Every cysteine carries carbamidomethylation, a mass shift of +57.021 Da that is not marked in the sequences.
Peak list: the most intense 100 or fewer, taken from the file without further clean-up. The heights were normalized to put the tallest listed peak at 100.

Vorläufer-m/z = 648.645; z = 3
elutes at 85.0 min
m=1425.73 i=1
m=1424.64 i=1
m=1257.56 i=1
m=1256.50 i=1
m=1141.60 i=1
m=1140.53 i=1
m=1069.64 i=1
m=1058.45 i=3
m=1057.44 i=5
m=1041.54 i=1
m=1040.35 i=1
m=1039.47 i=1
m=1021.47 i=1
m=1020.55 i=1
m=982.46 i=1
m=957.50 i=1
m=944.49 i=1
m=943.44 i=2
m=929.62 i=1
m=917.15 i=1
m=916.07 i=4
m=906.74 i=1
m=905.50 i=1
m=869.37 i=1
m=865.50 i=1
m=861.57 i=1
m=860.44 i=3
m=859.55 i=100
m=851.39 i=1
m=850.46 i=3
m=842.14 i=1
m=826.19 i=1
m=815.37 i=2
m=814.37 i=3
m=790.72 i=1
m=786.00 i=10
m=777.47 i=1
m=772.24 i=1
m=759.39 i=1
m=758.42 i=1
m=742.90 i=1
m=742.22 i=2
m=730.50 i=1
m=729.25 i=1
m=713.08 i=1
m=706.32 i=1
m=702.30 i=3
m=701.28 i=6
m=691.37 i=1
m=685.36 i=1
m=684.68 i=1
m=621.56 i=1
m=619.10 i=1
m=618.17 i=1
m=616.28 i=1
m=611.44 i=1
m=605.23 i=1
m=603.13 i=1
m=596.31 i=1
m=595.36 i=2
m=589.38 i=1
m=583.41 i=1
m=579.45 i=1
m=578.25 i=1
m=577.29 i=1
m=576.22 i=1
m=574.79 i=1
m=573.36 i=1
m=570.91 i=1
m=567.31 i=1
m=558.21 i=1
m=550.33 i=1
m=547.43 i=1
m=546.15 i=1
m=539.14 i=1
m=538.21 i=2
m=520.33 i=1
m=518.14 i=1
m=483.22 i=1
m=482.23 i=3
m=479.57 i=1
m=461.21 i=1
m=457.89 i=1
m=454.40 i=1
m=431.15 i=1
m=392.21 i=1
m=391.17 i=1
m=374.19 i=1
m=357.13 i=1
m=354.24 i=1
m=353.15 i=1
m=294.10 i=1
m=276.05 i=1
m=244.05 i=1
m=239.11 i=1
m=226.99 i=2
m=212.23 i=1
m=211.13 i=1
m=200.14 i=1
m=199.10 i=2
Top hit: IIFSDIDGTLYCHDFK (prob. 90%)
Elemental formula: C89H130N20O27S | Intensity explained: 69% | Backbone bonds with an ion: 4 of 15 | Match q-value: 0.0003 | Measured neutral mass: 1942.913 Da
Fragment annotation: 786.00: y13++, 859.55: y14++, 916.07: y15++, 226.99: b2, 482.23: b9++, 850.46: y14-H2O++, 1057.44: b10-H2O, 199.10: a2, 1058.45: b10-H2O M+1

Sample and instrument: Organisms in this study: Mesomycoplasma hyopneumoniae 232 and Mycoplasma feriruminatoris. Sample details: strain: 232; material: cells; medium: Hayflick medium without glucose with 0.5% sodium pyruvate; time: 48 h growth. Proteins were proteolysed with trypsin. The instrument in this experiment was LTQ Orbitrap Velos; ions were fragmented by CID. Fragments were measured at unit resolution, so match them within 0.5 m/z.